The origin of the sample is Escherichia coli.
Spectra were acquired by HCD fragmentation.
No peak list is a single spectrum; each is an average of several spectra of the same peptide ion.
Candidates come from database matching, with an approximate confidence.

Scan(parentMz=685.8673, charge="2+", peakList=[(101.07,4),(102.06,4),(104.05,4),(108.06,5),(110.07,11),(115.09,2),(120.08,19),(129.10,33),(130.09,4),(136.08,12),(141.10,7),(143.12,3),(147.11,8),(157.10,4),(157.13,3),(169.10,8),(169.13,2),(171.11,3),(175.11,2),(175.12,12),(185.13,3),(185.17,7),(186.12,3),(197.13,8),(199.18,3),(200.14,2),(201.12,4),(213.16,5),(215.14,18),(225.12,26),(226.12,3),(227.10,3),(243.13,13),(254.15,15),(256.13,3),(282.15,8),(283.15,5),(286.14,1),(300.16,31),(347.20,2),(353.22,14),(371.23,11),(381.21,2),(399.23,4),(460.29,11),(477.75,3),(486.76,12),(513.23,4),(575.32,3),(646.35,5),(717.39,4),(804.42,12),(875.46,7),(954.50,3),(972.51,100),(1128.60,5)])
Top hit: ELGVPASAADITAR
Match confidence: 99%
Modifications: none; Calculated mass: 1369.7201 Da; Explained intensity: 76%; Cleavages seen: 11 of 13; Source protein: Uncharacterized protein YoaC (yoaC, P64490); Residues: 39-52; Organism: Escherichia coli; Order not shown by the fragments: E1-L2, T12-A13
Annotated peaks: y10 972.51, internal-GV-CO 129.10, b3 300.16, b2-H2O 225.12, a2 215.14, internal-GVP 254.15, b2 243.13, y8 804.42, y10 2+ 486.76, y1 175.12, a4 371.23, y4 460.29, b3-H2O 282.15, internal-VP 197.13, internal-PA 169.10, y9 875.46, internal-PA-CO 141.10, y12 1128.60, y6 646.35, y7 717.39, b4 399.23, a1 102.06, internal-GV 157.10, internal-PASAAD 513.23, internal-LG 171.11, y5 575.32, b2-H2O isotope 226.12, y10-H2O 954.50, internal-PAS 256.13, internal-LG-CO 143.12, y10-H2O 2+ 477.75, internal-VP-CO 169.13, b4-H2O 381.21, y3 347.20